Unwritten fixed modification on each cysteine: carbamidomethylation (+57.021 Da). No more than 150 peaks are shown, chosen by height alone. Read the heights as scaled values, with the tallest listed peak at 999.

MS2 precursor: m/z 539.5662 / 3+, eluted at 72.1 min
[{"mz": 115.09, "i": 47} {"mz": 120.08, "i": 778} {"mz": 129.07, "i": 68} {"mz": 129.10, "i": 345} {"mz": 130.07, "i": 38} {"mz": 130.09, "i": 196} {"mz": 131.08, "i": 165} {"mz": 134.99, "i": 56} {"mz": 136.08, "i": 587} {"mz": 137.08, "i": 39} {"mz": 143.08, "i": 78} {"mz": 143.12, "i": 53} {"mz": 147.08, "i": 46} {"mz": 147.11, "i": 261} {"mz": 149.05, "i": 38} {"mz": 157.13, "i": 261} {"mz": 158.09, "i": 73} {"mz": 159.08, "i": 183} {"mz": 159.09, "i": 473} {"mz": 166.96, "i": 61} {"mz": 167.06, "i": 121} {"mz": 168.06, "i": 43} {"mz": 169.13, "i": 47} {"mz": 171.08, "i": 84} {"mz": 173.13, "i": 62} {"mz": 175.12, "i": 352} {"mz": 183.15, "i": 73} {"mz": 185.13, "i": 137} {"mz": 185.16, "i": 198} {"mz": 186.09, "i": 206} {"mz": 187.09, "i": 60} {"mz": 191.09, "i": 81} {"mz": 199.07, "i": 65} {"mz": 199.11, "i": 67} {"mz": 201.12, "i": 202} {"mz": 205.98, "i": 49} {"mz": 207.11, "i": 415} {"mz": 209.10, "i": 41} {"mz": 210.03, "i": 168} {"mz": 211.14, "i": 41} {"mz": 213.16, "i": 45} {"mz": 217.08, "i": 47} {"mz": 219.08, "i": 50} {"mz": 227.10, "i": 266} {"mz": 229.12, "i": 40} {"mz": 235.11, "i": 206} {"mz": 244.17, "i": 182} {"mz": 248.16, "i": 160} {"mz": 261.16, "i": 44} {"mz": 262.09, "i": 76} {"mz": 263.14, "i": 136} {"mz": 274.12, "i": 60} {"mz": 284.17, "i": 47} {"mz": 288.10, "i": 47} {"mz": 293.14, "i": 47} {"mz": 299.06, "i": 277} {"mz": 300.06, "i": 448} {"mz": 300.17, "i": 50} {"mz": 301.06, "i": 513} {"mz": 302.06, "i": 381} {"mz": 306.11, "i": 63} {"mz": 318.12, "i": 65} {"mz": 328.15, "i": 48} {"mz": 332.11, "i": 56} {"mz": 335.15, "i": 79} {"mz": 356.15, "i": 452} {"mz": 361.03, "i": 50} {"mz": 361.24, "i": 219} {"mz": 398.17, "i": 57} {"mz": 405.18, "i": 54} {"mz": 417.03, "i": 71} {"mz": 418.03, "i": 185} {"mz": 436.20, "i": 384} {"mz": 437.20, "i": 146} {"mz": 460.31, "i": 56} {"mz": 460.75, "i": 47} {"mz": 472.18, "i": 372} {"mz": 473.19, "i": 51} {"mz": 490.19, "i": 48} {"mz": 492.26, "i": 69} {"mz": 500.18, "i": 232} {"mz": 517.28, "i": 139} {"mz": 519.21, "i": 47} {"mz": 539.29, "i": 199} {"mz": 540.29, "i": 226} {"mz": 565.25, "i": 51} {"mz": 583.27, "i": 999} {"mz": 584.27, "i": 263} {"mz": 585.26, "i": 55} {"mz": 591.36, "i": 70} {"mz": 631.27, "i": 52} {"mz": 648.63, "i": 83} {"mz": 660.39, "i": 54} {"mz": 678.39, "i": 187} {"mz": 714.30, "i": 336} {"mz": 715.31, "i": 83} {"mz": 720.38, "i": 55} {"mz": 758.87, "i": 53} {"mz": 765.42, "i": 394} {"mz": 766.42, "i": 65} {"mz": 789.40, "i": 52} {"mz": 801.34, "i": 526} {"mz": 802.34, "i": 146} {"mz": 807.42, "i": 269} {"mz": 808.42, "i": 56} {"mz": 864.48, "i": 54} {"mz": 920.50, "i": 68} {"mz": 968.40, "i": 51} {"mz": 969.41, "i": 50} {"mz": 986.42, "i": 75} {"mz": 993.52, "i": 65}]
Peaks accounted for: y1 +R = 175.12; y2 +C = 335.15; y3 +T = 436.20; y4 +F = 583.27; y5 +M = 714.30; y6 +S = 801.34; y8 +GQ = 986.42; b2 +ES = 217.08; b3 +D = 332.11; b5 +WL = 631.27; y1-NH3 = 158.09; y2-NH3 = 318.12; y4-H2O = 565.25; y8-H2O = 968.40; b2-H2O = 199.07; b4-H2O = 500.18; immonium F = 120.08; immonium W = 159.09; y3 13C = 437.20; y4 13C = 584.27; y6 13C = 802.34; y8-H2O 13C = 969.41
Rank 1: ESDWLGQSMFTCR - 99%
Mods: only the fixed ones; Elemental formula: C68H101N19O23S2; Precursor error: +0.5 ppm; Intensity explained: 31%; Bonds covered: 9 of 12; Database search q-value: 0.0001; Source protein: Immunoglobulin heavy constant mu (IGHM, P01871); Organism: Homo sapiens; Observed mass: 1615.677 Da
Further peaks fit a co-eluting peptide: SFYPEEVSSMVLTK [z=3] - y1 = 147.11; b2 = 235.11; y2 = 248.16; y3 = 361.24; b3 = 398.17; y4 = 460.31; y5 = 591.36; y6 = 678.39; y7 = 765.42; y8 = 864.48; y9 = 993.52

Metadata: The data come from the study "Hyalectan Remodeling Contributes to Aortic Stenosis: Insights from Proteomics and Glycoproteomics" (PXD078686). The biological material was derived from Homo sapiens. Proteins were digested with trypsin. Note that the data were acquired on Q Exactive HF with HCD fragmentation.